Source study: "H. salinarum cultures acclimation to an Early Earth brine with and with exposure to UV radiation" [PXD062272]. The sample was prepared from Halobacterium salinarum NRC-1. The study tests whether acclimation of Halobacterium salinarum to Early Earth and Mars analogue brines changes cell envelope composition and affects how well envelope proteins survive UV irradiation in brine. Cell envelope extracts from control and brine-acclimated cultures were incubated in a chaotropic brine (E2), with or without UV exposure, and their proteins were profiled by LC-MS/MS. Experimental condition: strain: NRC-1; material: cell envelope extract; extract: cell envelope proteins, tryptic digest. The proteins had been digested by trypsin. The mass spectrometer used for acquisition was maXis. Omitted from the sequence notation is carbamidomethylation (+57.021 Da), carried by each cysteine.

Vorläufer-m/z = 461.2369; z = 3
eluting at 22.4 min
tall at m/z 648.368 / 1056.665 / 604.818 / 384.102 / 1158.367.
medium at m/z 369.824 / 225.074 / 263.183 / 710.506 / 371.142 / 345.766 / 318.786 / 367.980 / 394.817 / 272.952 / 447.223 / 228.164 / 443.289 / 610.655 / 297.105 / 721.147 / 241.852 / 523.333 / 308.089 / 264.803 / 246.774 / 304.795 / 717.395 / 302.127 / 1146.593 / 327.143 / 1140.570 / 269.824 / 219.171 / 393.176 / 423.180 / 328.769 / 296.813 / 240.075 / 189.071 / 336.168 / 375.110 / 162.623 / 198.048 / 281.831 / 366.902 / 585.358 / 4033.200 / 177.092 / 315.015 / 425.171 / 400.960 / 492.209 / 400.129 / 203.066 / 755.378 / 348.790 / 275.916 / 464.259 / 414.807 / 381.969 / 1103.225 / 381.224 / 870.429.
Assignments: 464.259 y4; 648.368 y6 +LA; 203.066 b2 +SD; 447.223 y4-NH3
Likeliest peptide: SDFADVVLASMVK [90%]
Modifications: none
Chemical formula: C61H100N14O20S
Calculated mass: 1380.6959 Da
Precursor error: -5.1 ppm
Intensity explained: 11%
Cleavages seen: 3 of 12
Observed mass: 1380.689 Da